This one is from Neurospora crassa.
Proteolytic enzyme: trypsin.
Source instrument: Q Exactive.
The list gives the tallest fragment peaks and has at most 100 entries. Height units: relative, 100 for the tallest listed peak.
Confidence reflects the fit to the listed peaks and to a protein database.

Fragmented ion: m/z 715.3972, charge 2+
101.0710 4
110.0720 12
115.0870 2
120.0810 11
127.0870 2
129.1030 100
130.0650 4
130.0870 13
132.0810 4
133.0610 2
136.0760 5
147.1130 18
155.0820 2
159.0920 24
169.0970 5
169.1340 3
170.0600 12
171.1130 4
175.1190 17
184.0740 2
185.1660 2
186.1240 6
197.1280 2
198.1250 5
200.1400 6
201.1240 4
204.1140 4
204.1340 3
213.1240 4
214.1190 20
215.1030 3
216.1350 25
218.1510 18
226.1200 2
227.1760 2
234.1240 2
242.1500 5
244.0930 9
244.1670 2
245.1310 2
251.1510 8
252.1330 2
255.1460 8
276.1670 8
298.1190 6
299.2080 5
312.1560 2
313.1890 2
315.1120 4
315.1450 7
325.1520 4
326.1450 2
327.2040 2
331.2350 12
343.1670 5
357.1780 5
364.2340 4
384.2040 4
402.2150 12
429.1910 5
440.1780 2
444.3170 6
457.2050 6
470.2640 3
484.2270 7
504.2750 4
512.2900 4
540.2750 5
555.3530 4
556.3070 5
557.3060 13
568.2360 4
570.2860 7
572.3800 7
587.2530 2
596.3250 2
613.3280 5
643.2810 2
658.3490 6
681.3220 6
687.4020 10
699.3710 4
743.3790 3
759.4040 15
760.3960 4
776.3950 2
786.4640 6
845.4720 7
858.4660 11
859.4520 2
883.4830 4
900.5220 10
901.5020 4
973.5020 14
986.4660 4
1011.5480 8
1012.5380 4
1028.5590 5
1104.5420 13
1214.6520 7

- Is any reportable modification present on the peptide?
  No, nothing to report.

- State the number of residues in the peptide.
  12 residues in total.

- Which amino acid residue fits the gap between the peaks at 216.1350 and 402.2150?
  Gap: 186.0800 | Match: tryptophan (W) | Residue mass: 186.0793

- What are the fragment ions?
  147.11 -> y1 +K; 218.15 -> y2 +A; 331.24 -> y3 +L; 444.32 -> y4 +L; 572.38 -> y5 +Q; 687.40 -> y6 +D; 786.46 -> y7 +V; 900.52 -> y8 +N; 1028.56 -> y9 +Q; 1214.65 -> y10 +W; 216.14 -> b2 +SK; 402.22 -> b3 +W; 743.38 -> b6 +QNV; 986.47 -> b8 +DQ; 129.10 -> y1-H2O; 130.09 -> y1-NH3; 200.14 -> y2-H2O; 201.12 -> y2-NH3; 555.35 -> y5-NH3; 883.48 -> y8-NH3; 1011.55 -> y9-NH3; 198.13 -> b2-H2O; 384.20 -> b3-H2O; 357.18 -> internal-DQL; 429.19 -> internal-WQN; 457.21 -> internal-QNVD; 470.26 -> internal-DQLL; 101.07 -> Imm-Q; 159.09 -> Imm-W

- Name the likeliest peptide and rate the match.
  SKWQNVDQLLAK (very strong)

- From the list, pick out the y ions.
  y1, y2, y3, y4, y5, y6, y7, y8, y9 and y10.

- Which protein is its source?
  Translation initiation factor eIF2B subunit beta (NCU08952, Q1K6L3), residues 60 to 71.